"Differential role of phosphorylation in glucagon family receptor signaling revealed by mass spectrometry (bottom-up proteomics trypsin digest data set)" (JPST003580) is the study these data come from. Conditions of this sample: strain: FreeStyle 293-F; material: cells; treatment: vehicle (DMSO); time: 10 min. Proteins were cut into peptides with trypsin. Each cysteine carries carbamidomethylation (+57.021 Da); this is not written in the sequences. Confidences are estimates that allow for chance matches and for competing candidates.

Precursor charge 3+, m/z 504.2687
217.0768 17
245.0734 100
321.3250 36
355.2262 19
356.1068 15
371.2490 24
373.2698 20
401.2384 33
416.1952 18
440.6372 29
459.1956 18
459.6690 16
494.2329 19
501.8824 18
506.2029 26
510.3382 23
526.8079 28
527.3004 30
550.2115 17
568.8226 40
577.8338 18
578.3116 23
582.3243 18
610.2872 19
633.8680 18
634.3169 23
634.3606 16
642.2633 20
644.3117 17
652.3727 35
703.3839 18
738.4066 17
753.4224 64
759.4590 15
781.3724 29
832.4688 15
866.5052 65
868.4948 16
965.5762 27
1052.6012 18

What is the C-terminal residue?
K, lysine.

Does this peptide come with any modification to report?
Modifications to report: none.

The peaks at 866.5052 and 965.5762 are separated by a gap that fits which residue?
Here the gap is 99.0710, a match for valine (V) with its residue mass of 99.0684.

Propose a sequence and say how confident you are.
DEITSVLQDHLIK (99%)

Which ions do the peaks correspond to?
- b2, 245.07
- internal-ITSV, 401.24
- internal-LQDH, 494.23
- y4, 510.34
- y9^2, 526.81
- y10-NH3^2, 568.82
- y11^2, 633.87
- y6, 753.42
- y7, 866.51
- y8, 965.58
- y9, 1052.60

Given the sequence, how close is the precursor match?
Computed m/z 504.2752, giving -13.0 ppm error.

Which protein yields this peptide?
E3 ubiquitin-protein ligase listerin (LTN1, O94822), residues 188 to 200.

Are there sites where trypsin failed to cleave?
No, none.